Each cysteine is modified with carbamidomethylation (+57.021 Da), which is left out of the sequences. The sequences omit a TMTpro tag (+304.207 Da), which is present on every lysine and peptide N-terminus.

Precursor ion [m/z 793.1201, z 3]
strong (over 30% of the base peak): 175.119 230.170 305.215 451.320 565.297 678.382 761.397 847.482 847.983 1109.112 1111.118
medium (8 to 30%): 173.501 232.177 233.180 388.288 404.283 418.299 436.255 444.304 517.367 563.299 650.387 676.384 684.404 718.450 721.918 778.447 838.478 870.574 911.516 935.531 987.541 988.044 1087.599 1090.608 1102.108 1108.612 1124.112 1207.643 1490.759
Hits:
1) VLLTRPGEGGTGPPGPPLTTR (prob. 90%)
Elemental formula: C99[13C]7H178N28[15N]2O31 | Intensity explained: 34% | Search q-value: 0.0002
Assigned peaks: 175.119: y1 | 305.215: whole tag | 404.283: b1 | 444.304: b5²⁺ | 517.367: b2 | 684.404: y6 | 721.918: b12²⁺ | 838.478: y8 | 847.482: b15²⁺ | 847.983: b15²⁺ 13C | 870.574: b5-NH3 | 935.531: y9 | 987.541: y20²⁺ | 988.044: y20²⁺ 13C | 1207.643: y13 | 1490.759: y16

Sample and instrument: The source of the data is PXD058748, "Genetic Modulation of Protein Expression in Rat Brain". Source species: Rattus norvegicus. Sample details: material: whole brain. Digestion enzyme: trypsin. Instrument: Orbitrap Fusion; fragmentation: HCD.